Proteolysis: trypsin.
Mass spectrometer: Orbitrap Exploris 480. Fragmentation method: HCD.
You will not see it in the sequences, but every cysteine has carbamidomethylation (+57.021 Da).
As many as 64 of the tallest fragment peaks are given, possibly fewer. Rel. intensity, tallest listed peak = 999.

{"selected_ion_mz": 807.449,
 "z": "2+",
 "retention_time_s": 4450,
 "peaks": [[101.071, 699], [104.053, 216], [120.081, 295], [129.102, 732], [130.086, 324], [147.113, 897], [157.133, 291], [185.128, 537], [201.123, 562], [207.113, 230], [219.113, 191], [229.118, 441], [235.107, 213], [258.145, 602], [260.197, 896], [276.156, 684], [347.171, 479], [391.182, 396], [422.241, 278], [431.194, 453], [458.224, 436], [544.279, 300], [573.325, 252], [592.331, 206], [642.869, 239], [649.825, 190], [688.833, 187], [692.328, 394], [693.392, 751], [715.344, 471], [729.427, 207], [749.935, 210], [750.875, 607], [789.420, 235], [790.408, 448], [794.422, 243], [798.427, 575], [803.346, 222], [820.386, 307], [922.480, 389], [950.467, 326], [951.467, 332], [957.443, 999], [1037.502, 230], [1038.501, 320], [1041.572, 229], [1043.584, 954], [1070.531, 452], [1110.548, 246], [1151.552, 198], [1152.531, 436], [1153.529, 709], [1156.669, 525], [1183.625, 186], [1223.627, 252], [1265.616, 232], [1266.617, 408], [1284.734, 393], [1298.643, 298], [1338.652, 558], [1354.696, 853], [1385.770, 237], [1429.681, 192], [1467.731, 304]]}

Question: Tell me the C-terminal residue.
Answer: It is lysine (K).

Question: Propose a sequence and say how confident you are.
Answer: DLTGAISNIRPTDLK (confidence 0.99)

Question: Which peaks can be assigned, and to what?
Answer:
y1 +K	147.113
y2 +L	260.197
y5 +PTD	573.325
y6 +R	729.427
y9 +SNI	1043.584
y10 +I	1156.669
y12 +GA	1284.734
y12++	642.869
y13 +T	1385.770
y13++	693.392
y14++ +L	749.935
b2 +DL	229.118
b5 +TGA	458.224
b10	1041.572
b13 +PTD	1354.696
y1-H2O	129.102
y1-NH3	130.086
a2	201.123
Looks chimeric with: IAMDLLHQGMIDEK [z=2] - b2 185.128, y2 276.156, y3 391.182, b4 431.194, b5 544.279, y6 692.328, b7 794.422, y7 820.386, b8 922.480, y8 957.443, y9 1070.531, b10 1110.548, b11 1223.627, y11 1298.643, b12 1338.652, y12 1429.681